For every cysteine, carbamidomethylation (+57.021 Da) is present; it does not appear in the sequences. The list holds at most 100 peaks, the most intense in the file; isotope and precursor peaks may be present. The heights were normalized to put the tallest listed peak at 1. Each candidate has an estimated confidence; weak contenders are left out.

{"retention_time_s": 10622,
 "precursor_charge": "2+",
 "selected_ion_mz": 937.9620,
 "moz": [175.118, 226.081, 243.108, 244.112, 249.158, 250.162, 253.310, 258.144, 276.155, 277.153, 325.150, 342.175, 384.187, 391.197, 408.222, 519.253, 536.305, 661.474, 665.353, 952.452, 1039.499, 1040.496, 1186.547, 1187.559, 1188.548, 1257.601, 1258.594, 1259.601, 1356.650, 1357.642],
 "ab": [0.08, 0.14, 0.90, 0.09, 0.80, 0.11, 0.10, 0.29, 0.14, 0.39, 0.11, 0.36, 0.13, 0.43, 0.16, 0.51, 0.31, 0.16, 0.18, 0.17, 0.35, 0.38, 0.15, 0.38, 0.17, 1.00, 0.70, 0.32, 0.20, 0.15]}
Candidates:
- YINQVAFSSAEEFIEK (99%)
Backbone bonds with an ion: 10 of 15; Order not shown by the fragments: Y1-I2, S9-E11, F13-I14, E15-K16
Fragment ions:
y2 276.155
y4 536.305
y5 665.353
y8 952.452
y9 1039.499
y10 1186.547
y11 1257.601
y12 1356.650
b2 277.153
b3 391.197
b4 519.253
y2-H2O 258.144
a2 249.158
int NQ 243.108
int NQV 342.175
int NQ isotope 244.112
a2 isotope 250.162
y9 isotope 1040.496
y11 isotope 1258.594
y11 2nd isotope 1259.601
y12 isotope 1357.642

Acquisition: The proteins underwent trypsin digestion. Acquisition was done on Q Exactive HF.